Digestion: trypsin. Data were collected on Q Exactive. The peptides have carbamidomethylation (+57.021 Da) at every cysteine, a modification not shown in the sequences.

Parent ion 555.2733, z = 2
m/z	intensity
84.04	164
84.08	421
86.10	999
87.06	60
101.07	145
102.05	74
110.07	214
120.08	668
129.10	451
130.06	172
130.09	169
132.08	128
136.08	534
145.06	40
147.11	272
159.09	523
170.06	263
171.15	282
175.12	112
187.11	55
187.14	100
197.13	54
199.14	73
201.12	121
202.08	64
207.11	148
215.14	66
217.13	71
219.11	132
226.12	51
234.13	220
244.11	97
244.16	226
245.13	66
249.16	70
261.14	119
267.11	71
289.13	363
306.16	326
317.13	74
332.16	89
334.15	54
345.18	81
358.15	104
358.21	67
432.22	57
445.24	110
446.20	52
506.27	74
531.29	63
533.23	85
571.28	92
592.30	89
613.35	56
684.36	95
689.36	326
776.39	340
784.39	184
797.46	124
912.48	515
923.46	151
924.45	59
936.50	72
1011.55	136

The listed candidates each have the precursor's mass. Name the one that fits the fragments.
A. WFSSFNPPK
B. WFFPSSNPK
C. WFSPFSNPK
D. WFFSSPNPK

C

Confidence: 99%
What each peak is: 120.08 (imm. F), 159.09 (imm. W), 129.10 (y1-18), 84.08 (imm. K-17), 776.39 (y7), 306.16 (a2), 689.36 (y6), 147.11 (y1), 244.16 (y2), 130.09 (y1-17), 923.46 (y8), 445.24 (y4), 592.30 (y5), 332.16 (internal FSP), 345.18 (y6^2+), 358.21 (y3), 87.06 (imm. N), 334.15 (b2)